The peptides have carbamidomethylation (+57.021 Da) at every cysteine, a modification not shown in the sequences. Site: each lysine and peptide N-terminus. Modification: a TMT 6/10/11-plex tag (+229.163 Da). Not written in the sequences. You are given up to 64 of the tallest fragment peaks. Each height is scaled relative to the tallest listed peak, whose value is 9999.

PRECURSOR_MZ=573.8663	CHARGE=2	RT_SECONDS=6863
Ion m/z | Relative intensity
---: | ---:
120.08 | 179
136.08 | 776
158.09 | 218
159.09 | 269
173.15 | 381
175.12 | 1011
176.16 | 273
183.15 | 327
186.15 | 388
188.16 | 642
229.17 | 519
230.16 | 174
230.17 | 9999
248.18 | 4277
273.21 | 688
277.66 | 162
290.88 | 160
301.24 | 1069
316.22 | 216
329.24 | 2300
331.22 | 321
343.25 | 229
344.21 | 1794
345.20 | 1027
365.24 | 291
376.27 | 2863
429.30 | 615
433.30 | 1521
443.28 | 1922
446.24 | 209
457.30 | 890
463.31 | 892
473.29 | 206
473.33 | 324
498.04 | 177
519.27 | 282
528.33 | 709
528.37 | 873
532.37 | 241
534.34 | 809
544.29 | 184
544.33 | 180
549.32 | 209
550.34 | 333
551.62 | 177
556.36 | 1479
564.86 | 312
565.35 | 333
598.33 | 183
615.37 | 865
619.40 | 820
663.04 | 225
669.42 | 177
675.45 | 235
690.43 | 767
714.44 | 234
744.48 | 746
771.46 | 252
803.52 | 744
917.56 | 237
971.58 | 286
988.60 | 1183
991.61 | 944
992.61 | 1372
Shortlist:
1. NLASVGK - 99%
Mods: only the fixed ones | Chemical formula: C45[13C]8H93N11[15N]2O14 | Calculated mass: 1145.7174 Da | Mass error: +0.6 ppm | Explained intensity: 44% | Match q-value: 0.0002 | Measured neutral mass: 1145.718 Da | Order not shown by the fragments: none
Matched peaks:
mz,ion
376.27,y1
433.30,y2
532.37,y3
619.40,y4
690.43,y5
803.52,y6
344.21,b1
457.30,b2
528.33,b3
615.37,b4
714.44,b5
771.46,b6
598.33,b4-NH3
316.22,a1
429.30,a2
564.86,p-H2O²⁺
565.35,p-NH3²⁺
230.17,cleaved tag

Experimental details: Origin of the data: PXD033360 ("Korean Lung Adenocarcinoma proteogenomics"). The sample is from Homo sapiens. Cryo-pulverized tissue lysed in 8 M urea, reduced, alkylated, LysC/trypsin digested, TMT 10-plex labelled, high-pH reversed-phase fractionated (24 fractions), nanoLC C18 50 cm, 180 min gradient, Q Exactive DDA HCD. Experimental condition: material: lung tissue; clinical group: never-smoker lung adenocarcinoma without EGFR or ALK alteration; extract: tryptic peptides, high-pH reversed-phase fraction, global proteome; fraction: 17. The proteins underwent trypsin digestion. Acquisition: HCD on Q Exactive.